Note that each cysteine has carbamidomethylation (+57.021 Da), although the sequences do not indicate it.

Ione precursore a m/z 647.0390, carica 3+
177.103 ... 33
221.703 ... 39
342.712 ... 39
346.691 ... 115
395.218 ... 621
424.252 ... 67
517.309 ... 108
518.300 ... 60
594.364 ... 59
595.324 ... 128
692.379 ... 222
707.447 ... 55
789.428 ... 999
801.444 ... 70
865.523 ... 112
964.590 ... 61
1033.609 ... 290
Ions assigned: 346.691 y6^2, 395.218 y7^2, 594.364 b6, 595.324 y5, 692.379 y6, 707.447 b7, 789.428 y7, 865.523 b9, 964.590 b10, 1033.609 b11-H2O
First choice: IPALAQLTGVSVPPPPRPE, probable
Modified residues: none
Molecular formula: C89H147N23O25
Theoretical neutral mass: 1938.0938 Da
Matched intensity: 86%
Backbone bonds with an ion: 7 of 18
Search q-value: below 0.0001
From protein: Uncharacterized protein (FEAC_02540, A0A0D8FYU5)
Residues: 396-414
Taxon: Ferrimicrobium acidiphilum
Neutral mass: 1938.095 Da
Cleavage: one end was not made by the enzyme

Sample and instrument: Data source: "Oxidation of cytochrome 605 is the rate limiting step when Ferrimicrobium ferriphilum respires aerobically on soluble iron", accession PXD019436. The analysed material came from Ferrimicrobium acidiphilum DSM 19497. Experimental condition: strain: DSM 19497; material: cells. Protein digestion was performed with trypsin. Instrument: Orbitrap Fusion; fragmentation: HCD.